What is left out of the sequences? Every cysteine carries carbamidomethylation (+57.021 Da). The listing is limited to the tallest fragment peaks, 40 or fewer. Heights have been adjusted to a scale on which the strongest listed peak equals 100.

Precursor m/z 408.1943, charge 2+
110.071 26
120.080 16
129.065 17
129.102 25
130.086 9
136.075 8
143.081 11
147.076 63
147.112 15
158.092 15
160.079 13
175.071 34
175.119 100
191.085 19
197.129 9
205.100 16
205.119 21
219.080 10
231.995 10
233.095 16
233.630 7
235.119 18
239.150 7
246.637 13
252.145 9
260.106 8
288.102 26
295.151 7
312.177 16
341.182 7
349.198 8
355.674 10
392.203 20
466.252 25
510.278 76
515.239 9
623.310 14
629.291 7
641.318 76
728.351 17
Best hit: SSMTPHR
How sure: near certain
Mods: none; Elemental formula: C32H54N12O11S; Theoretical neutral mass: 814.3756 Da; Mass error: -1.9 ppm; Bonds covered: 5 of 6; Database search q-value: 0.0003; Order not shown by the fragments: T4-P5
Fragment matches:
175.119 → y1
641.318 → y5
510.278 → y4
147.076 → a2
175.071 → b2
288.102 → b3-H2O
110.071 → H immonium
392.203 → y3-NH3
191.085 → SM-CO internal
235.119 → PH internal
728.351 → y6
205.100 → MT-CO internal
233.095 → MT internal
312.177 → y2
158.092 → y1-NH3
623.310 → y5-H2O
246.637 → y4-H2O++
355.674 → y6-H2O++
219.080 → SM internal
295.151 → y2-NH3

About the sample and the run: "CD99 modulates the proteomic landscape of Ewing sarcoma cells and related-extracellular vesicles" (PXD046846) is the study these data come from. Sample from Homo sapiens. The study asks how silencing of the surface molecule CD99 changes the proteome of Ewing sarcoma cells and their extracellular vesicles. Stable CD99-silenced (shRNA) and scrambled-control TC-71 cells were compared by label-free proteomics. This deposit holds the vesicle runs: two variants, each with two biological replicates injected twice. Sample details: strain: TC-71; material: extracellular vesicles from cell culture medium; health: Ewing sarcoma; medium: IMDM with 10% vesicle-depleted fetal bovine serum; time: 24 h conditioning; extract: RIPA lysate, tryptic digest. Proteins were digested with trypsin. MS/MS acquired on Q Exactive.